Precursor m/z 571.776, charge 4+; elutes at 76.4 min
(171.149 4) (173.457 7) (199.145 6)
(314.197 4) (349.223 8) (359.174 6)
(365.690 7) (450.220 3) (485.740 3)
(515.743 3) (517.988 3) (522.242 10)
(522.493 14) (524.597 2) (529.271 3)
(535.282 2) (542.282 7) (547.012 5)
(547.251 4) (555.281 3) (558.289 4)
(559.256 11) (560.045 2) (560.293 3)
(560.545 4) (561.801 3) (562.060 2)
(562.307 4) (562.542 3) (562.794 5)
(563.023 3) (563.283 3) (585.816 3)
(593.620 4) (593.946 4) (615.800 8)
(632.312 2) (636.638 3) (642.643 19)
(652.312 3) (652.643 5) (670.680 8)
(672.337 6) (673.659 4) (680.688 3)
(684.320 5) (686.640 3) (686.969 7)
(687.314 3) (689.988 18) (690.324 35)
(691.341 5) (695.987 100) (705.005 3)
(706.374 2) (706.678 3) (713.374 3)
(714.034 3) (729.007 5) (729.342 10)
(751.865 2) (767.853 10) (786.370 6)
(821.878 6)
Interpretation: VVC[+57.0215]FN[+0.9840]HDNTLLATGGTDGHVR
Estimated confidence: 45%
Lower-ranked matches: VVC[+57.0215]FNHDN[+0.9840]TLLATGGTDGHVR (10%)
The fragments leave the site open.
Observed mass: 2283.075 Da
What each peak is (top candidate): 171.149 (a2) | 199.145 (b2) | 359.174 (b3) | 450.220 (y9++) | 485.740 (y10++) | 522.242 (y19++++) | 522.493 (y19++++ 13C) | 542.282 (y11++) | 547.012 (y20++++) | 555.281 (y16+++) | 593.620 (y17+++) | 642.643 (y18+++) | 684.320 (b12-H2O++) | 695.987 (y19+++) | 706.374 (y14++) | 729.007 (y20+++) | 729.342 (y20+++ 13C)

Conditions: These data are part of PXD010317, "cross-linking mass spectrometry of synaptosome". The sample was obtained from Mus musculus. The sample: run type: fraction series; strain: C57BL/6; material: cerebellum; extract: synaptosome fraction; treatment: DSSO cross-linking; fraction: SCX fraction 17. Proteins were proteolysed with trypsin. MS2 spectra: CID, acquired on LTQ Orbitrap Elite.